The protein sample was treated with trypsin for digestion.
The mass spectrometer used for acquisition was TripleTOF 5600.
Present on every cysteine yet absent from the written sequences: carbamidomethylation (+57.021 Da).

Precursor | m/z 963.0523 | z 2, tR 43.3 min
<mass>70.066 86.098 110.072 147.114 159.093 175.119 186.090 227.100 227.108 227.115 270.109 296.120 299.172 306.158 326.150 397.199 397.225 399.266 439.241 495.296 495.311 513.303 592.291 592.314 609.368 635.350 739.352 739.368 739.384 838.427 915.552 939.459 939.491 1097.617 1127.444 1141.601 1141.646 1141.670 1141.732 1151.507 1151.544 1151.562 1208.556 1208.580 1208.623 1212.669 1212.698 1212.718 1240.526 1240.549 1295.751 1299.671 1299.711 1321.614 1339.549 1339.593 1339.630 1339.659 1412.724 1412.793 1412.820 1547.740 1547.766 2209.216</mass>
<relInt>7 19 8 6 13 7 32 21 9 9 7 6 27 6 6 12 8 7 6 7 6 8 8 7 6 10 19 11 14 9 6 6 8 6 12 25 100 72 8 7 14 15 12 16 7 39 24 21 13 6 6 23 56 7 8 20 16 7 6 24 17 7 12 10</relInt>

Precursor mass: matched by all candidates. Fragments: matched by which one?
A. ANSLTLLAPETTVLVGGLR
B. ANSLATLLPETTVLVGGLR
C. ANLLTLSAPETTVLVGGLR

C, i.e. ANLLTLSAPETTVLVGGLR.

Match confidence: near certain, 99%
Peak labels: y11 (1141.65); y13 (1299.71); b12 (1212.67); b2 (186.09); b3 (299.17); y12 (1212.70); imm(L/I) (86.10); y14 (1412.82); b5 (513.30); imm(P) (70.07); b5-18 (495.30); y1 (175.12); b6-17 (609.37); y9 (915.55)
Probable second peptide in the scan: WFDTNYHYLVPELGPDTVFTADSAK (3+), giving y1 (147.11); y6 (592.29); y7 (739.37); y8 (838.43); y11 (1151.56); y12 (1208.58); b9 (1240.55); y15 (1547.77)